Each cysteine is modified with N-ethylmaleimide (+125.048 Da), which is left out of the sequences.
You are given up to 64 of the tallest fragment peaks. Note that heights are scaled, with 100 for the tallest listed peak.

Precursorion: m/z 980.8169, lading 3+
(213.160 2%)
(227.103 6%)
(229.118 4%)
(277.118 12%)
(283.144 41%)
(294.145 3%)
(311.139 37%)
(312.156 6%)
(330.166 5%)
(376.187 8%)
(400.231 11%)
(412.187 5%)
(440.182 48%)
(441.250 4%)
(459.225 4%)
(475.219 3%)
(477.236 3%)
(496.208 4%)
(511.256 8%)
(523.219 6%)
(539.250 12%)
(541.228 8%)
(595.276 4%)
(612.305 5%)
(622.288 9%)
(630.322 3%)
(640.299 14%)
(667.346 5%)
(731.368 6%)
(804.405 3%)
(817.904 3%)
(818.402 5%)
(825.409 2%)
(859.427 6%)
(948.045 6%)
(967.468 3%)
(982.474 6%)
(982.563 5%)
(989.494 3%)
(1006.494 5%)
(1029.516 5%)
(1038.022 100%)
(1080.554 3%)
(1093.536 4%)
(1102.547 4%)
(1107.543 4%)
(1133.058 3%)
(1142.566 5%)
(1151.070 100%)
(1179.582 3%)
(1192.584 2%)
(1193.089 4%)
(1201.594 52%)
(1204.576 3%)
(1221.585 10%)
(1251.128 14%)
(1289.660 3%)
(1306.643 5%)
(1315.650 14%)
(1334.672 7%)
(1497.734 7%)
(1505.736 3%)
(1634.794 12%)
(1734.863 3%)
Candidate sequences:
  YFEVTPEPPFVHYINTFQTTEPQR, confident
Matched intensity: 88%
Organism: Drosophila melanogaster
Precursor neutral mass: 2939.429 Da
Fragment matches: 1151.070 y19++; 1038.022 y17++; 1201.594 y20++; 440.182 b3; 283.144 a2; 311.139 b2; 1251.128 y21++; 1315.650 y22++; 640.299 b5; 1634.794 y13; 277.118 internal FE; 539.250 b4; 400.231 y3; 1221.585 y10; 622.288 b5-H2O; 376.187 internal FEV; 511.256 a4; 1334.672 y11; 1497.734 y12; 859.427 y7; 312.156 internal EVT-H2O; 731.368 y6; 227.103 internal PE; 330.166 internal EVT; 412.187 a3; 818.402 y13++ isotope; 1306.643 b11; 667.346 internal PEPPFV; 612.305 y5-H2O; 1006.494 y8; 1029.516 y17-NH3++; 1142.566 y19-NH3++; 1093.536 y18-H2O++; 1107.543 y9; 1193.089 y20-NH3++; 1102.547 y18++; 441.250 internal PPFV; 229.118 internal EV; 630.322 y5; 989.494 y16++; 817.904 y13++; 477.236 internal FEVT; 1192.584 y20-H2O++

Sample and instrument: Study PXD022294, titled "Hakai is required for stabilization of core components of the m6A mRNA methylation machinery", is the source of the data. The biological material was derived from Drosophila melanogaster. Sample conditions: strain: S2R+; material: cells; silac mix: Hakai knockdown (heavy) vs lacZ control knockdown (light), forward. The digestion used trypsin. Tandem mass spectra were obtained on Q Exactive Plus by means of HCD fragmentation.